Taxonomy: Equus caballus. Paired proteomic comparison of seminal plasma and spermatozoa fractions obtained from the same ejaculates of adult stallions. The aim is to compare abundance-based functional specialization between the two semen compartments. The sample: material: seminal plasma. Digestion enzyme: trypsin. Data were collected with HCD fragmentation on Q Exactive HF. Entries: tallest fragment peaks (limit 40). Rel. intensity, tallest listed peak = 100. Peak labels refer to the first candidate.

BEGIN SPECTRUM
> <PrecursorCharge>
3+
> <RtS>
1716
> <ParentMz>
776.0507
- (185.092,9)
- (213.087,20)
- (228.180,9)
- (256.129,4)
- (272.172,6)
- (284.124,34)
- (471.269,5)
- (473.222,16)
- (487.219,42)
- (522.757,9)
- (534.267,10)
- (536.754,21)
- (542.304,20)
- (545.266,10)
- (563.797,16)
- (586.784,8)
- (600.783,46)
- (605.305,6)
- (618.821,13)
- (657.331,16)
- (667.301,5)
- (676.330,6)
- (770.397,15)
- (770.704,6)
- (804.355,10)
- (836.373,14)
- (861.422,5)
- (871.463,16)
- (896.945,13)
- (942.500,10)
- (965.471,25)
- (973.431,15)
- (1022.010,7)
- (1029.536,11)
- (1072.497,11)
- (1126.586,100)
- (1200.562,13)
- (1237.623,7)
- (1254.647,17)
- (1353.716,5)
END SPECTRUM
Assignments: 272.172 -> y2+ +PR, 471.269 -> y4+ +AQ, 542.304 -> y5+ +A, 657.331 -> y6+ +D, 871.463 -> y8+ +TL, 942.500 -> y9+ +A, 1029.536 -> y10+ +S, 1126.586 -> y11+ +P, 563.797 -> y11++, 1254.647 -> y12+ +Q, 1353.716 -> y13+ +V, 861.422 -> y16++ +AC[+57.0215]H, 896.945 -> y17++ +A, 965.471 -> y18++ +H, 1022.010 -> y19++ +L, 213.087 -> b2+ +[+26.0157]-DA, 284.124 -> b3+ +A, 534.267 -> b5+ +LH, 605.305 -> b6+ +A, 836.373 -> b8+ +AC[+57.0215], 973.431 -> b9+ +H, 487.219 -> b9++, 1072.497 -> b10+ +V, 536.754 -> b10++, 1200.562 -> b11+ +Q, 600.783 -> b11++, 1237.623 -> y12-NH3+, 618.821 -> y12-H2O++, 185.092 -> a2+, 256.129 -> a3+
Peptide candidates:
- [+26.0157]-DAALHAAC[+57.0215]HVQPSATLDAAQPR, highly likely, 85%
Calculated monoisotopic mass: 2325.1284 Da
Mass error: +0.8 ppm
Protein: Superoxide dismutase [Cu-Zn] (SOD3, A0A9L0SUY6)
Observed mass: 2325.130 Da
Residues whose order the peaks leave open: D1-A2, A7-C8, T15-L16, A19-Q20, P21-R22